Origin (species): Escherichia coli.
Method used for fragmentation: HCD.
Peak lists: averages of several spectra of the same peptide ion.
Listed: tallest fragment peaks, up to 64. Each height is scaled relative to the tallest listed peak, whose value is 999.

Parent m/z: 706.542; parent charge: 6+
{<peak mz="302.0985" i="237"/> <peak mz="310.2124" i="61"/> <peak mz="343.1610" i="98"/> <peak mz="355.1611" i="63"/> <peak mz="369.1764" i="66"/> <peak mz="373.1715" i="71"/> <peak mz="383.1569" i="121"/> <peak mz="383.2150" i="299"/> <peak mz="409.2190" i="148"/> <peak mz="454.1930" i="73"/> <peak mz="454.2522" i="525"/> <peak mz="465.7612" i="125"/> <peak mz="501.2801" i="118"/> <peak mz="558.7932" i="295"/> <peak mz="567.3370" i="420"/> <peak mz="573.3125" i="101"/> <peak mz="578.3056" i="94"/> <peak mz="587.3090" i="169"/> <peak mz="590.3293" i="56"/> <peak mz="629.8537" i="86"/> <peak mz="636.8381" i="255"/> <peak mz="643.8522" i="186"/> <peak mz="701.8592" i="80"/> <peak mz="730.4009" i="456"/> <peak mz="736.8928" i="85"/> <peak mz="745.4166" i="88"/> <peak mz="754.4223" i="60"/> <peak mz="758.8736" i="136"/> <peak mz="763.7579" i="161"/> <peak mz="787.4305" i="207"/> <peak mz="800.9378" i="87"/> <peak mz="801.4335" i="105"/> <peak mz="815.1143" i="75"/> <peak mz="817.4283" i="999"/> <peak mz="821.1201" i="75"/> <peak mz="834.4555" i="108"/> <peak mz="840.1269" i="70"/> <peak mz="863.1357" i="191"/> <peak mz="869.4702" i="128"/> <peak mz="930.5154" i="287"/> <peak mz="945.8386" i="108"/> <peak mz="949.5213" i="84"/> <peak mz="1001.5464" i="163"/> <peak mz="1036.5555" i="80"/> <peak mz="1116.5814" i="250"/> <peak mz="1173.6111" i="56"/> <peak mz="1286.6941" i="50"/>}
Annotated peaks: y3 = 383.2150; y4 = 454.2522; y5 = 567.3370; y6 = 730.4009; y7 = 817.4283; y7^2+ = 409.2190; y8 = 930.5154; y8^2+ = 465.7612; y9 = 1001.5464; y9^2+ = 501.2801; y10 = 1116.5814; y10^2+ = 558.7932; y12^2+ = 636.8381; y14^2+ = 758.8736; b8 = 949.5213; b9 = 1036.5555; b10 = 1173.6111; b10^2+ = 587.3090; b11 = 1286.6941; b11^2+ = 643.8522; b12^2+ = 736.8928; b13^2+ = 800.9378; b19^3+ = 763.7579; b20^3+ = 787.4305; b21^3+ = 821.1201; b22^3+ = 840.1269; b3-H2O = 310.2124; b10-H2O^2+ = 578.3056; internal DEG = 302.0985; internal GVDA = 343.1610; internal GSLD = 373.1715; internal PLLHE = 590.3293; b13^2+ isotope = 801.4335
Rank 1: ITLVDRNHSHLWKPLLHEVATGSLDEGVDALSYLAHAR, 99%
Modified residues: none | Chemical formula: C189H297N55O56 | Share of listed intensity explained: 83% | Bonds covered: 20 of 37 | From protein: Type II NADH:quinone oxidoreductase (ndh, P00393) | Protein positions: 36-73 | Species: Escherichia coli | Order not shown by the fragments: I1-H8, P14-V19, S23-L24, D25-E26, G27-V28, H36-R38